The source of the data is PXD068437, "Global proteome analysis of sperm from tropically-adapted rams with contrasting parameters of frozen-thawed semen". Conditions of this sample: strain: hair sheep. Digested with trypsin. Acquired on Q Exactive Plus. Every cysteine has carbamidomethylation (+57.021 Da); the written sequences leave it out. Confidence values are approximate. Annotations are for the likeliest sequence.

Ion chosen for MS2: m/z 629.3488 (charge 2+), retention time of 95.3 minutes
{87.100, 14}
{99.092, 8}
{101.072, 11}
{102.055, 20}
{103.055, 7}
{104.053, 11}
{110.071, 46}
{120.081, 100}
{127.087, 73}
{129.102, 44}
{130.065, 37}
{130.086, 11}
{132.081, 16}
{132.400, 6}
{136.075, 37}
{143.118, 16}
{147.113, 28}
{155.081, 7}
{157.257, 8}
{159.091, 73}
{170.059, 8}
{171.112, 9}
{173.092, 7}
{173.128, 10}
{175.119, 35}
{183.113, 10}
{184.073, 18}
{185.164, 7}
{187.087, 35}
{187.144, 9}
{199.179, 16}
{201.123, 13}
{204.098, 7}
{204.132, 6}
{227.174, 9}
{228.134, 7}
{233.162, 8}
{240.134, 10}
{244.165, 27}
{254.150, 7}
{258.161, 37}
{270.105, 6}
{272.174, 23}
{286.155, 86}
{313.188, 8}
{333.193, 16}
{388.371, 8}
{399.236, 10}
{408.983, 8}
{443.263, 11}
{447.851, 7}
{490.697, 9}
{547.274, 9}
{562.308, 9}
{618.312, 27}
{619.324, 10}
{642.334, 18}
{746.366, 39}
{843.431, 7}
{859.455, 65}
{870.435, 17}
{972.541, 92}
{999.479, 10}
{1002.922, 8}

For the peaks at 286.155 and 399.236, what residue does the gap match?
The interval measures 113.081 and matches leucine or isoleucine (L/I), residue mass 113.084.

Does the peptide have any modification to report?
No modification to report.

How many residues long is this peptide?
9 residues long.

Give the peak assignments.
[(101.07, "immonium Q"), (159.09, "immonium W"), (175.12, "y1"), (258.16, "a2"), (286.16, "b2"), (313.19, "internal IQA"), (399.24, "b3"), (547.27, "y3"), (618.31, "y4"), (746.37, "y5"), (859.46, "y6"), (972.54, "y7")]

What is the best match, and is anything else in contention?
VWIIQAWWR (0.99)

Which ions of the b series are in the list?
b2 and b3.

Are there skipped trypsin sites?
Zero missed sites.

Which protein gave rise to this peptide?
U3 small nucleolar RNA-interacting protein 2 (JEQ12_008420, A0A835ZQ00), residues 568 to 576; it is shared, with other genes numbering 1.